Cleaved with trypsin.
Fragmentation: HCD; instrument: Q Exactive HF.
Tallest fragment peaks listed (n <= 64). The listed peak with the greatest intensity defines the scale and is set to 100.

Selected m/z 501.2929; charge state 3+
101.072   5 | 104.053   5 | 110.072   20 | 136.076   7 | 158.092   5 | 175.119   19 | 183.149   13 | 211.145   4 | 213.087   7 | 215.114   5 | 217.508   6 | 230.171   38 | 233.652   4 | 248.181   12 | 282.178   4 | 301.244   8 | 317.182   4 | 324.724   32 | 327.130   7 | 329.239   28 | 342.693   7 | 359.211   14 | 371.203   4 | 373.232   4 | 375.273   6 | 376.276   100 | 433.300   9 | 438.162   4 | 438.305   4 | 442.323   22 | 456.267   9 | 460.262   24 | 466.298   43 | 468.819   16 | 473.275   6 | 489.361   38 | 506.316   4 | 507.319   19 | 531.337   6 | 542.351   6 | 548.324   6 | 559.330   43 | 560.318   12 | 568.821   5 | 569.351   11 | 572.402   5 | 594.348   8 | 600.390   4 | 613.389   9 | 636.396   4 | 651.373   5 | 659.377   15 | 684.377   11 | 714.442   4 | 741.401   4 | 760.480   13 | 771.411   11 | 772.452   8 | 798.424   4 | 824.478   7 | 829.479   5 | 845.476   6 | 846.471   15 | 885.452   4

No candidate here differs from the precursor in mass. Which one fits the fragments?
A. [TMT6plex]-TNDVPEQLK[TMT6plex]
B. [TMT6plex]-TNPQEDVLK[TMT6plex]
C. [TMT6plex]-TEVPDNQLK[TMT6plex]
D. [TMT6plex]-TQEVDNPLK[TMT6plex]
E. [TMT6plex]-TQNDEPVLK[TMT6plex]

Select C ([TMT6plex]-TEVPDNQLK[TMT6plex]).

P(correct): 99%
Fragment matches: 376.276 [y1] | 559.330 [b3] | 230.171 [intact tag] | 489.361 [y2] | 460.262 [b2] | 771.411 [b5] | 327.130 [int(PDN)] | 531.337 [a3] | 101.072 [imm(Q)] | 600.390 [y3-NH3] | 714.442 [y4-NH3] | 885.452 [b6]